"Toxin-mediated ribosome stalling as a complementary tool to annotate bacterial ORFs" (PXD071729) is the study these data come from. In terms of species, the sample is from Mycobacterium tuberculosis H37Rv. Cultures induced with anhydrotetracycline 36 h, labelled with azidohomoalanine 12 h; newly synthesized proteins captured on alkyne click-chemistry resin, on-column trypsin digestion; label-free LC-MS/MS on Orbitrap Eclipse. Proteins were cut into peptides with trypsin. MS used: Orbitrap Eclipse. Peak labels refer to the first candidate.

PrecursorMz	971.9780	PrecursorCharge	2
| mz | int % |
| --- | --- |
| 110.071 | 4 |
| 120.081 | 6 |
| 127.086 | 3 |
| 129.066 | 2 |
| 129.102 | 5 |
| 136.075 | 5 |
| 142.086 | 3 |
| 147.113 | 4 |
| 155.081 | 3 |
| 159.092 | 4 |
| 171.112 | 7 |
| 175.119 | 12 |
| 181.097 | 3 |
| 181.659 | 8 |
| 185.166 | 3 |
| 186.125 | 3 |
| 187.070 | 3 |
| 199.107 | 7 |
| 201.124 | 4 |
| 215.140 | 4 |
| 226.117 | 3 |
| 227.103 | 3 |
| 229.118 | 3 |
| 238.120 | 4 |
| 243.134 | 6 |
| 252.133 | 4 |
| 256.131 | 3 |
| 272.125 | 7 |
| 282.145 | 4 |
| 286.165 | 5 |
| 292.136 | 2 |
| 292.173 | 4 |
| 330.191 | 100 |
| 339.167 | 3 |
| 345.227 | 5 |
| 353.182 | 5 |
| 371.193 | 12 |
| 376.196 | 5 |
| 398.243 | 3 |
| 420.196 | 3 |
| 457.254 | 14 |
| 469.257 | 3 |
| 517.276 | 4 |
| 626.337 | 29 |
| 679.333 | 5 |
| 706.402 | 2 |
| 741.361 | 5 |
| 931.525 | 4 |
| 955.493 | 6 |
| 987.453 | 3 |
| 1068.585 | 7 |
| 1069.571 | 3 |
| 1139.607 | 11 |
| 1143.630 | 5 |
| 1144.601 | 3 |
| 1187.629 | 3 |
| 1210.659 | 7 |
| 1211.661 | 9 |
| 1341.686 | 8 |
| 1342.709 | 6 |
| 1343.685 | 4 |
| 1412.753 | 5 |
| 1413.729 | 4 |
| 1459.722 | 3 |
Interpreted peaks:
  626.34 y6
  175.12 y1
  371.19 b4
  1139.61 y11
  1211.66 y12 M+1
  1341.69 y13
  1068.59 y10
  1210.66 y12
  171.11 a2
  199.11 b2
  955.49 y9
  376.20 y4
  1412.75 y14
  741.36 y7
  353.18 b4-H2O
  110.07 immonium H
  282.15 b3-H2O
  181.10 b2-H2O
Candidate peptides: {"TPTAC(+57.02)AMAALTLDHLSGGR": "99%"}
PTMs: carbamidomethylation on C5 | Molecular formula: C80H135N25O27S2 | Calculated mass: 1941.9401 Da | Error: +0.7 ppm | Intensity explained: 34% | Bond coverage: 12 of 18 | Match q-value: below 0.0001 | Source protein: Putative coenzyme F420-dependent oxidoreductase Rv3520c (Rv3520c, O53565) | Protein's organism: Mycobacterium tuberculosis